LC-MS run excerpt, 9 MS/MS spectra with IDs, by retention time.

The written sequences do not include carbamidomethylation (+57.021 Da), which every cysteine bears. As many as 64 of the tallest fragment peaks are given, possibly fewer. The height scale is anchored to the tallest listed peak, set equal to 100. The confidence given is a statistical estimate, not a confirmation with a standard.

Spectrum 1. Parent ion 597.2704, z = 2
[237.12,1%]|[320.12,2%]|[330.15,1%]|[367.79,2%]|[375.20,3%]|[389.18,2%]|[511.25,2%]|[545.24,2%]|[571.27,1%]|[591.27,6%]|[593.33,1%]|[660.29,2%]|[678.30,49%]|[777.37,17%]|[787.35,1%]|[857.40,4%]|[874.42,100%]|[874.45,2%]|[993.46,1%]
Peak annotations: b3 (320.12); y3 (375.20); y9++ (511.25); internal PVSSEA (571.27); y5 (591.27); y6-H2O (660.29); y6 (678.30); y7 (777.37); y8 (874.42)
Top hit: DGFPVSSEAER 99%

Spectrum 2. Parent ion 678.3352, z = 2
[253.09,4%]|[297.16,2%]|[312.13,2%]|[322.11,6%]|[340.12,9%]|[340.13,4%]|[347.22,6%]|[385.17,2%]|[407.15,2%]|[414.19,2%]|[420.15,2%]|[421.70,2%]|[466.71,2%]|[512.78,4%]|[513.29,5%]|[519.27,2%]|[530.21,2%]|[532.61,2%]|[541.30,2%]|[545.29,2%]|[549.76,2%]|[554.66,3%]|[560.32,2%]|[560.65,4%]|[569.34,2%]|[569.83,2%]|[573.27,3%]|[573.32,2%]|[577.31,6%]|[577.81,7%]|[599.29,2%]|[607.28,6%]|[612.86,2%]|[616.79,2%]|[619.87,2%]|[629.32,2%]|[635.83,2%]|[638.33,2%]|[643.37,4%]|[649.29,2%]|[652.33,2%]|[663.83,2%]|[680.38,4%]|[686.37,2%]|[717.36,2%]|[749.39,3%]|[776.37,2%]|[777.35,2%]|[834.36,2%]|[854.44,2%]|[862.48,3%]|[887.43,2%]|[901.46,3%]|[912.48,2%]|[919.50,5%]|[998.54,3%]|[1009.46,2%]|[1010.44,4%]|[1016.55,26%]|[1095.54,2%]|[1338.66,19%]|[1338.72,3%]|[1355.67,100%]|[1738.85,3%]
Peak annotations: a3 (312.13); b3-H2O (322.11); b3 (340.12); y3 (347.22); y5-H2O (545.29); y11++ (577.31); y11++ isotope (577.81); b6 (607.28); y7 (749.39); y8 (862.48); y9 (919.50); y10-H2O (998.54); b10 (1009.46); y10 (1016.55); precursor (1355.67)
Top hit: SDHPGISVTDLSK 99%

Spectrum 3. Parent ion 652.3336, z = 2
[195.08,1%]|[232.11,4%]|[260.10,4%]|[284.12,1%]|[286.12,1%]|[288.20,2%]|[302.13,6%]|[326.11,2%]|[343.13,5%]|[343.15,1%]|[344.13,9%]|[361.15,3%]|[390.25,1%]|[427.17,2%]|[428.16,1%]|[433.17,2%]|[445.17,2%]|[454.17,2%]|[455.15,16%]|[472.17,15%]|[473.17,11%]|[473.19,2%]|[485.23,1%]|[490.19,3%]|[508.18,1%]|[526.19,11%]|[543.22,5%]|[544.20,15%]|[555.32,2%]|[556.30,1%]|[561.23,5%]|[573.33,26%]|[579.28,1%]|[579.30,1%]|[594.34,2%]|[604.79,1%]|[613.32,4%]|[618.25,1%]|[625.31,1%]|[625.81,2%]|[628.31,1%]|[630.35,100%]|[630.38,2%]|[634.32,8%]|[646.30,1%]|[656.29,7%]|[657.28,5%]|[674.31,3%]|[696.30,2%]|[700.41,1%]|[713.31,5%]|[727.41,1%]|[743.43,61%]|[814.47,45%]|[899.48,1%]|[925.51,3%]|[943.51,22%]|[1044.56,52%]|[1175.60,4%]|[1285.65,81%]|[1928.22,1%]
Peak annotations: a2 (232.11); b2 (260.10); internal TEA-H2O (284.12); y2 (288.20); internal TEA (302.13); b3-NH3 (344.13); b3 (361.15); internal MTEA (433.17); b4-NH3 (473.17); b4 (490.19); b5-H2O (543.22); b5-NH3 (544.20); y5-H2O (555.32); y5-NH3 (556.30); b5 (561.23); y5 (573.33); y11-H2O++ (579.30); y6-NH3 (613.32); y6 (630.35); b6-NH3 (657.28); b6 (674.31); b7-H2O (713.31); y7 (743.43); y8 (814.47); y9-H2O (925.51); y9 (943.51); y10 (1044.56); y11 (1175.60)
Top hit: QMTEALGPSTIR 99%

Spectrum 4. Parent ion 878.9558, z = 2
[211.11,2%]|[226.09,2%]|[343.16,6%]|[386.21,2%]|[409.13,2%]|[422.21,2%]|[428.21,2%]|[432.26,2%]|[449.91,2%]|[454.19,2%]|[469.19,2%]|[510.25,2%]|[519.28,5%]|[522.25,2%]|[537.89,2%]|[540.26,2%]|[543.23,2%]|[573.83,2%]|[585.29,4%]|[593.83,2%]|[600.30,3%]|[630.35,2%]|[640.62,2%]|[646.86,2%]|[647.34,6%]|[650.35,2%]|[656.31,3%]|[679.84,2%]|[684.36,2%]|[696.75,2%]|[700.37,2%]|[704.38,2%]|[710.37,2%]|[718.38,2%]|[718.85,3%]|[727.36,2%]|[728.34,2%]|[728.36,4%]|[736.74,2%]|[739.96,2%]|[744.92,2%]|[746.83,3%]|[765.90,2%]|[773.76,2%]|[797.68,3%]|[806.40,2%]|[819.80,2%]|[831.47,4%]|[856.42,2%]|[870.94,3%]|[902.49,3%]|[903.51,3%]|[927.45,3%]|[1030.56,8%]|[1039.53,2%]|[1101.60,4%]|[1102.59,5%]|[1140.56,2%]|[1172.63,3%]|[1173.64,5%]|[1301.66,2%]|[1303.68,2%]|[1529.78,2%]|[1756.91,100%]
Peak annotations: b2-NH3 (211.11); b3 (343.16); y3 (432.26); y4 (519.28); b5 (585.29); y5 (647.34); b6 (656.31); y6-H2O (700.37); y6 (718.38); b7 (727.36); y7 (831.47); y8 (902.49); y9 (1030.56); b10 (1039.53); y10 (1101.60); y11 (1172.63); y12 (1301.66); y14 (1529.78); precursor (1756.91)
Top hit: VQDLEAAQALAQSERK 99%

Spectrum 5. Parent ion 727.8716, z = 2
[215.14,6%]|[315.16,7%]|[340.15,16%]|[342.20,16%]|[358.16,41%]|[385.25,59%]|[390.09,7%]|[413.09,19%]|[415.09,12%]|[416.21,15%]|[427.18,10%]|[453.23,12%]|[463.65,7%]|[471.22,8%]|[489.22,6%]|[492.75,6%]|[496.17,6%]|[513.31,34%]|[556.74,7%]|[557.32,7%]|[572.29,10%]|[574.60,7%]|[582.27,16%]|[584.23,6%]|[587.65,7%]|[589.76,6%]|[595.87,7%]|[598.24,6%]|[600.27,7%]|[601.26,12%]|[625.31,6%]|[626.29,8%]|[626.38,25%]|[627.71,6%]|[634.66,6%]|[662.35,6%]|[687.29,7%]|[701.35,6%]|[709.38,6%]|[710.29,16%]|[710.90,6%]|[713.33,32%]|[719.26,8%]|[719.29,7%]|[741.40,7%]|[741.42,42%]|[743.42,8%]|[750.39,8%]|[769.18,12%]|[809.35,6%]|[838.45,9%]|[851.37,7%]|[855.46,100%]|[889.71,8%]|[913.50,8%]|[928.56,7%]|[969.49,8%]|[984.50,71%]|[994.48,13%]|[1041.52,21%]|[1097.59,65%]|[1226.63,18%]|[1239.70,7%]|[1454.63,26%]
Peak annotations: b3-H2O (340.15); internal VEL (342.20); b3 (358.16); y3 (385.25); b4-H2O (453.23); internal NDLQ (471.22); y4 (513.31); b5-H2O (582.27); y5 (626.38); y6 (741.42); y7 (855.46); y8 (984.50); y9 (1097.59); y10 (1226.63)
Top hit: EVELENDLQPLR 99%

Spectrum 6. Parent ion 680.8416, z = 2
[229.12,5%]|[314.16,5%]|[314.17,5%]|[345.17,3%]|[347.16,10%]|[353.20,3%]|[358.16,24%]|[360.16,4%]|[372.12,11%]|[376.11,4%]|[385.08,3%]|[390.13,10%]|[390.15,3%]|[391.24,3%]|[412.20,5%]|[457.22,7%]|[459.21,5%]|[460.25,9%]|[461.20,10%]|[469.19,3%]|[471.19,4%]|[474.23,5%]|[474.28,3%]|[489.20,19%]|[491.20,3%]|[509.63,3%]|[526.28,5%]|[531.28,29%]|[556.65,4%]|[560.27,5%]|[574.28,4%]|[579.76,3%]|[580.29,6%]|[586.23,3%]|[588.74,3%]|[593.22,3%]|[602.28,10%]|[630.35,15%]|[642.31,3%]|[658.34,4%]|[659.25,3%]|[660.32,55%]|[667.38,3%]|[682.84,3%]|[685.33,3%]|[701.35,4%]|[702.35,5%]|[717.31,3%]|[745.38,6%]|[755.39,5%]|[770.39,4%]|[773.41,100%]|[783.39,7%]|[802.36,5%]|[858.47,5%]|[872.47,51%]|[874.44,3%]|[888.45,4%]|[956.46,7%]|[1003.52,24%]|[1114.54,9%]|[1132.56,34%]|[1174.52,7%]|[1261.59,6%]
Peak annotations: b2 (229.12); y3 (347.16); b3 (358.16); internal EEM-H2O (372.12); internal EEM (390.13); y4 (460.25); a4 (461.20); b4-H2O (471.19); b4 (489.20); y5 (531.28); y6-H2O (642.31); y6 (660.32); b6 (701.35); y7-H2O (755.39); y7 (773.41); y8 (872.47); y9 (1003.52); y10-H2O (1114.54); y10 (1132.56); y11 (1261.59)
Top hit: VEEMVLEAIGDR 99%

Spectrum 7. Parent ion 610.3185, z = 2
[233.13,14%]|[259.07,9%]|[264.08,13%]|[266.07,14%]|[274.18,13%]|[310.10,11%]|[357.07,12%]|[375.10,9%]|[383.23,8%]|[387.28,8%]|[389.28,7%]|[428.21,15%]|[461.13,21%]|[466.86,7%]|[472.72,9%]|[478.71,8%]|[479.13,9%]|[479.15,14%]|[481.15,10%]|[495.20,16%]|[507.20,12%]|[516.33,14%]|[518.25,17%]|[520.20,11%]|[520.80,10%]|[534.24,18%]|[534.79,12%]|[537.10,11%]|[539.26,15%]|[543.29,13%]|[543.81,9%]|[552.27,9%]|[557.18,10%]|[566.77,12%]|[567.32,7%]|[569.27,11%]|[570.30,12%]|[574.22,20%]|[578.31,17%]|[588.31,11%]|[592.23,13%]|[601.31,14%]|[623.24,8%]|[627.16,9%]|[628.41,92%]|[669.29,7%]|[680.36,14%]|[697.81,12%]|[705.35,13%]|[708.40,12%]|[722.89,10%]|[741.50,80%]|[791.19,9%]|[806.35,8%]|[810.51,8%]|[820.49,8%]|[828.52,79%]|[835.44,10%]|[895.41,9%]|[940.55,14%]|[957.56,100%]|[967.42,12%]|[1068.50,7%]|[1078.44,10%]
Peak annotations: y2 (274.18); y3 (387.28); b4-H2O (461.13); b4 (479.15); y9-H2O++ (543.81); b5-H2O (574.22); b5 (592.23); precursor-H2O++ (601.31); y5 (628.41); y6 (741.50); y7-H2O (810.51); y7 (828.52); y8-NH3 (940.55); y8 (957.56)
Top hit: DM[Oxidation]ESILQLVR 99%

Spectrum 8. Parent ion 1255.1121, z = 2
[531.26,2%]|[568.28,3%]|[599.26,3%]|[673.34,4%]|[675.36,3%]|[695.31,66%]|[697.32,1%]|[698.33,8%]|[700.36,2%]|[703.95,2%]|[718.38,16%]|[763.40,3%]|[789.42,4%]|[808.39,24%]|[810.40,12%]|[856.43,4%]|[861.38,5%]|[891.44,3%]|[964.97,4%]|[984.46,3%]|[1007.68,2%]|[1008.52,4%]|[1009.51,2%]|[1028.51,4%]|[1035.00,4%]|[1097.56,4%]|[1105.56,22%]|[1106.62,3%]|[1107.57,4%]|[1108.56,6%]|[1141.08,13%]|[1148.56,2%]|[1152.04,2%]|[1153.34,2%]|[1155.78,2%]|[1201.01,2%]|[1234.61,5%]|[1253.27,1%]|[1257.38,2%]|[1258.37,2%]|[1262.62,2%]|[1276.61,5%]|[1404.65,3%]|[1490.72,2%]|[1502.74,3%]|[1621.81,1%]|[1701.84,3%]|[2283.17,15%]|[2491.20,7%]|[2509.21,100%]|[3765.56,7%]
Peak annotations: y6 (695.31); b6-H2O (700.36); b6 (718.38); b7 (789.42); y7 (808.39); y14++ (810.40); y9 (1008.52); y10 (1105.56); b10 (1148.56); b11 (1276.61); b12 (1404.65); y13 (1490.72); b15 (1701.84)
Top hit: AELQLYATEEQQPTVLPGFCSK 90%

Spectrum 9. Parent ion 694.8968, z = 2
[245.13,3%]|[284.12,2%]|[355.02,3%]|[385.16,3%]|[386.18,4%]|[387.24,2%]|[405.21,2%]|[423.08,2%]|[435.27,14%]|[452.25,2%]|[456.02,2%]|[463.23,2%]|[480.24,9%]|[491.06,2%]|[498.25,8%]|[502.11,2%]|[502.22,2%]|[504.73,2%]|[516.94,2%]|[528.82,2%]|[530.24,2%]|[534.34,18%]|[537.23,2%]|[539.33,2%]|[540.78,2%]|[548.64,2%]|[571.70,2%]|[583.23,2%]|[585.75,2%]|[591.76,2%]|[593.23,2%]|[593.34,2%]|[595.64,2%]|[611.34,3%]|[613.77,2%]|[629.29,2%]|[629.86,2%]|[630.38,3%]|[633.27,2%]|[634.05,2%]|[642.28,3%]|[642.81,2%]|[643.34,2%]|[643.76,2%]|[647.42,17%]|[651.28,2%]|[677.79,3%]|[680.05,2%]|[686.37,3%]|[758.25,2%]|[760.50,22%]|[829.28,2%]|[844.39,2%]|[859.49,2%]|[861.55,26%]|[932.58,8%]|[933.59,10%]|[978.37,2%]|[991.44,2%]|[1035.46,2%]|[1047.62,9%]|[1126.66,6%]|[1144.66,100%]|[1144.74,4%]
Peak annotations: b2 (245.13); internal PDA (284.12); y3 (435.27); internal PDATI (498.25); y4 (534.34); b6 (629.29); y5 (647.42); y6 (760.50); y7 (861.55); y8 (932.58); y9 (1047.62); y10-H2O (1126.66); y10 (1144.66)
Top hit: MLPDATIIVFLR 99%

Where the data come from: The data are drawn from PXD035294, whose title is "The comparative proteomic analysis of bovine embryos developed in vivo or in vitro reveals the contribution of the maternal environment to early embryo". Organism of origin: Bos taurus. The study compares the proteome of bovine embryos developed in vivo (recovered from superovulated, inseminated donors) with embryos produced in vitro, to assess the maternal contribution to early development. Pools of 4 grade-1 embryos at five stages (4-6 cell, 8-12 cell, morula, compact morula, blastocyst) were analysed by label-free quantitative nanoLC-MS/MS, with 3-4 pools per origin and stage. Sample details: material: pool of 4 embryos; time: 4-6 cell stage. Digestion: trypsin. The mass spectrometer was timsTOF.